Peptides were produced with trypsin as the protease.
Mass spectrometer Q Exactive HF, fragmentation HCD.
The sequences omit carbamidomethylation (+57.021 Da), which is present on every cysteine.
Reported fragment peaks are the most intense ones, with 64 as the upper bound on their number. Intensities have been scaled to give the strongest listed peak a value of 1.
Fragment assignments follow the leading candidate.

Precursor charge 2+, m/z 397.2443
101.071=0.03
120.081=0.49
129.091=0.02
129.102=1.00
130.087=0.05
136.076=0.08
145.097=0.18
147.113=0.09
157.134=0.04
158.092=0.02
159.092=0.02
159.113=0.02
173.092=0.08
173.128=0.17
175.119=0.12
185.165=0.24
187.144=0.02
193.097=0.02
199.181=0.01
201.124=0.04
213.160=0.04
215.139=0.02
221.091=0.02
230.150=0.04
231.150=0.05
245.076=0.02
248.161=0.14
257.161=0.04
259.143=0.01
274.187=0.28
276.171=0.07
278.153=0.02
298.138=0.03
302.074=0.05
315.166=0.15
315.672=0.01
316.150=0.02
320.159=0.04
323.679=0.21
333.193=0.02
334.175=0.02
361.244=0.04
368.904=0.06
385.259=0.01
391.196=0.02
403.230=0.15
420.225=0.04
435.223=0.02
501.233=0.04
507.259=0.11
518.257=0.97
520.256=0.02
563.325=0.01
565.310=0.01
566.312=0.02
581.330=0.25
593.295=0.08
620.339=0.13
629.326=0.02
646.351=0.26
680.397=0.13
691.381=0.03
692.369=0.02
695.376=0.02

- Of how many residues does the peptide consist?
  7 residues in total.

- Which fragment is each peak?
  147.113 (y1); 248.161 (y2); 361.244 (y3); 581.330 (y5); 680.397 (y6); 213.160 (b2); 129.102 (y1-18); 130.087 (y1-17); 230.150 (y2-18); 563.325 (y5-18); 185.165 (a2); 136.076 (imm. Y)

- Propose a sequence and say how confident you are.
  - IVGYITK - 98%
Further peaks fit a co-eluting peptide: TAISSWK, charge 2, m/z 396.72; its peaks: 173.092 (b2); 333.193 (y2); 420.225 (y3); 507.259 (y4); 620.339 (y5); 691.381 (y6)